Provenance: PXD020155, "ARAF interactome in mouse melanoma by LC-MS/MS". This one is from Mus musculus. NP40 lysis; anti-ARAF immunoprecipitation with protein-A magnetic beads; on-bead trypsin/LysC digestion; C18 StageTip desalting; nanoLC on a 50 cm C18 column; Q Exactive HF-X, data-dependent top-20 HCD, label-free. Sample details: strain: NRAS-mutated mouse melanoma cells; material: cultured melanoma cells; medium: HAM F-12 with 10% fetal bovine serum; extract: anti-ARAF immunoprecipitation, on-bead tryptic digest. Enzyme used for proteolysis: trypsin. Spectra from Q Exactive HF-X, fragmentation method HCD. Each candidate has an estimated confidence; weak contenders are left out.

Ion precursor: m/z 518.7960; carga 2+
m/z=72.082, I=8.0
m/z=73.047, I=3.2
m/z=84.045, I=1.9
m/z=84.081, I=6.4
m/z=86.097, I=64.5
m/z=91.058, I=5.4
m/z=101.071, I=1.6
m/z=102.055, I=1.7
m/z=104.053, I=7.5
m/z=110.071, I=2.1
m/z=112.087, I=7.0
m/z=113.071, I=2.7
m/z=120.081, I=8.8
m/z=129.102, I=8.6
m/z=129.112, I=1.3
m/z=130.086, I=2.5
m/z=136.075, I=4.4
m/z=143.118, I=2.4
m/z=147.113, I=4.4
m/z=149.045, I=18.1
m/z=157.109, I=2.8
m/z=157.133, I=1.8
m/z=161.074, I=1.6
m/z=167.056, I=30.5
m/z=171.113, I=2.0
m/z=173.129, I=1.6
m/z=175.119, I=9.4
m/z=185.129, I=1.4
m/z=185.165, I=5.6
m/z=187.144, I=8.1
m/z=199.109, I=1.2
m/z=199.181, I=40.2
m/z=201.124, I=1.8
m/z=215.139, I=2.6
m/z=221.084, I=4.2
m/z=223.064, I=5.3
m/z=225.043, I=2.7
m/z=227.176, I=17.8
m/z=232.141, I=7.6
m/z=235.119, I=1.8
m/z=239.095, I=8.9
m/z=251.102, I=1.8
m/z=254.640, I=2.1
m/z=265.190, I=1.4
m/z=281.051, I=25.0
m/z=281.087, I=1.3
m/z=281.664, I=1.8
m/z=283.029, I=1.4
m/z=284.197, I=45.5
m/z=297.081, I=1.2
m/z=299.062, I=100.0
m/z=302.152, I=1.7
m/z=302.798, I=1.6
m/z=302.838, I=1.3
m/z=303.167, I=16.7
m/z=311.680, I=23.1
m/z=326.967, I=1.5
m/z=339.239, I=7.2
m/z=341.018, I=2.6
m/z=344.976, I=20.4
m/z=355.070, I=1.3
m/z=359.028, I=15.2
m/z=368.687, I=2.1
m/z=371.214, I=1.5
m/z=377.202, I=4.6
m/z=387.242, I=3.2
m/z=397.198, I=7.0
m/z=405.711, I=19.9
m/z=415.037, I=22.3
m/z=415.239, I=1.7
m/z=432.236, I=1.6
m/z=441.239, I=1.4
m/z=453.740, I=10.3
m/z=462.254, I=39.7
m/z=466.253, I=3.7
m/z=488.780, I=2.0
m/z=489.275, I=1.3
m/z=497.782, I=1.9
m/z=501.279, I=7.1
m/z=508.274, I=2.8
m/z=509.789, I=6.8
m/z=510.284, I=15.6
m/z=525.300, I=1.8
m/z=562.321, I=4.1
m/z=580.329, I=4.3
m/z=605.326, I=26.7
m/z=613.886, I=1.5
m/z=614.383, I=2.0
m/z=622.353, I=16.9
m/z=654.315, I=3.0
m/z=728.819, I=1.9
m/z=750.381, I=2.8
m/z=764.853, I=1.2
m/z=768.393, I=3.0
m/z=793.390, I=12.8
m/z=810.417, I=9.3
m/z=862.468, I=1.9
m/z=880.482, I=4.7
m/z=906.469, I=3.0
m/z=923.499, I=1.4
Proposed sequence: ILGMPHRGR
Confidence: 95%
Modified residues: none | Chemical formula: C44H77N17O10S | Monoisotopic mass: 1035.5760 Da | Precursor mass error: +1.4 ppm | Bonds covered: 7 of 8 | Termini: one end was not made by the enzyme | Order taken from the database: H6-R7
Fragment ions:
  86.097 Imm-L/I
  104.053 Imm-M
  110.071 Imm-H
  112.087 Imm-R-NH3
  129.112 Imm-R
  143.118 internal LG-CO
  157.109 y1-H2O
  171.113 internal LG
  175.119 y1
  199.181 a2
  227.176 b2
  232.141 y2
  235.119 internal PH
  254.640 y4-NH3++
  284.197 b3
  302.152 internal LGM
  303.167 y5-NH3++
  311.680 y5++
  368.687 y6-NH3++
  371.214 y3-NH3
  377.202 y6++
  387.242 a4
  397.198 y7-NH3++
  405.711 y7++
  415.239 b4
  453.740 y8-NH3++
  462.254 y8++
  508.274 y4-NH3
  509.789 precursor-H2O++
  510.284 precursor-NH3++
  525.300 y4
  605.326 y5-NH3
  622.353 y5
  793.390 y7-NH3
  810.417 y7
  862.468 b8
  906.469 y8-NH3
  923.499 y8